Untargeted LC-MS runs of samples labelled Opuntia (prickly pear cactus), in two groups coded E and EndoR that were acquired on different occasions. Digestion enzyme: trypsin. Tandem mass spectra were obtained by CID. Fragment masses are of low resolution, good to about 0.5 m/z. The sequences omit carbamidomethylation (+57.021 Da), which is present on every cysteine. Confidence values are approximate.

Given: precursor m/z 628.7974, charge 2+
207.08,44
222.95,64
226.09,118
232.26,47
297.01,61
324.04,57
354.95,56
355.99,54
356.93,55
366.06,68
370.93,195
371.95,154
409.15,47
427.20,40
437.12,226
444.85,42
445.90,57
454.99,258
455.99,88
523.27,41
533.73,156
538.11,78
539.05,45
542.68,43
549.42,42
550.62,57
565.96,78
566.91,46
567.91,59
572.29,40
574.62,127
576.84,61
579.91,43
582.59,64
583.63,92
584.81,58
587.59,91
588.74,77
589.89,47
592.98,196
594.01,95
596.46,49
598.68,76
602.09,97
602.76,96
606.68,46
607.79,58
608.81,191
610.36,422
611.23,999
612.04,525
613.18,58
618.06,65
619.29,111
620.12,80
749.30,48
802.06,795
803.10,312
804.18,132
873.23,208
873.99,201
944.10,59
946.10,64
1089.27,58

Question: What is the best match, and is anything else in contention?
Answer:
- PAGSAAPTNEEGR, probability 99%

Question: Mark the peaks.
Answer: {"y(7)": 802.06, "y(7) 13C": 803.10, "b(6)": 454.99, "b(6)-H2O or y(8)^2+": 437.12, "y(8)": 873.23, "b(3)": 226.09, "b(6) 13C": 455.99, "b(5)-H2O": 366.06, "b(9)-H2O": 749.30}

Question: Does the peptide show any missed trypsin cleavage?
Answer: None present.

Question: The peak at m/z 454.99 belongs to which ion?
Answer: Assignment for m/z 454.99: b(6), i.e. the first 6 residues (PAGSAA), charge 1+.

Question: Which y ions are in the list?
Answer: y7 and y8.